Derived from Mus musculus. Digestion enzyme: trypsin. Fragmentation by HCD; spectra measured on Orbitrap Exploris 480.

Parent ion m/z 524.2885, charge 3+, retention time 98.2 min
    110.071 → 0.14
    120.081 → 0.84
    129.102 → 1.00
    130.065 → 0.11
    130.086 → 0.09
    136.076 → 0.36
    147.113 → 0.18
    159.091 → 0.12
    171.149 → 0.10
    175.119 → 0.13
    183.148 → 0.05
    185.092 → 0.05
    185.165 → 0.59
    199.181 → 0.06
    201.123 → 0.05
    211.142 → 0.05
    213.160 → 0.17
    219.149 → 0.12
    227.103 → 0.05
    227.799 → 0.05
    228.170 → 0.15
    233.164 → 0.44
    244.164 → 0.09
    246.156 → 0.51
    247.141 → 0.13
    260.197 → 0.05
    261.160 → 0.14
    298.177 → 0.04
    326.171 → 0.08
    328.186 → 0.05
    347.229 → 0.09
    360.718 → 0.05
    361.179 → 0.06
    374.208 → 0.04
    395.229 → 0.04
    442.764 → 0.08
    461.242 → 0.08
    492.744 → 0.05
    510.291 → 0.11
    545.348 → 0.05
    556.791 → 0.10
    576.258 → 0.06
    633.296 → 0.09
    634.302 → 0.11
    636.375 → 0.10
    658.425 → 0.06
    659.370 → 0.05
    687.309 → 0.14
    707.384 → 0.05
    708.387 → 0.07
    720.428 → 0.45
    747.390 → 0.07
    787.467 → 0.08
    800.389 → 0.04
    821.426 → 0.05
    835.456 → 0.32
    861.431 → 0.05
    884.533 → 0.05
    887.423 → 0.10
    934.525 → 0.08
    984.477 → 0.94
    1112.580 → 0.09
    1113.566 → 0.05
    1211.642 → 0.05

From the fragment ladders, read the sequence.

The precursor is at m/z 524.2885, its charge is 3+, and its neutral mass is 1569.844 Da.

From the C-terminus, the y series, with water plus one proton (19.018) as its origin:
y1 175.119: +156.101 = R
y2 246.156: +71.037 = A
y3 361.179: +115.023 = D
y5 687.309: +326.130 = possibly Y + Y
y6 800.389: +113.080 = L/I
y7 887.423: +87.034 = S
y8 984.477: +97.054 = P
y9 1112.580: +128.103 = K
y10 1211.642: +99.062 = V
From: last y ion; to: whole peptide (MH+); difference: 359.21 = an unassigned stretch

Together the steps give [359.21]VKPSL[326.130]DAR, with each open stretch written as its mass. Mass does not tell L from I, so L stands for either.

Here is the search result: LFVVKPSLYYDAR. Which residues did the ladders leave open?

359.21: LFV, 359.221 by calculation
326.130: YY, 326.127 by calculation
Whole peptide: calculated 1569.856 Da, measured 1569.844.

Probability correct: 0.90
Fragment annotation:
120.081 F immonium
136.076 Y immonium
175.119 y1
185.092 PS internal
201.123 SL internal
228.170 VK internal
233.164 a2
246.156 y2
261.160 b2
298.177 PSL internal
361.179 y3
461.242 PSLY internal
492.744 y8++
556.791 y9++
687.309 y5
800.389 y6
887.423 y7
984.477 y8
1112.580 y9
1211.642 y10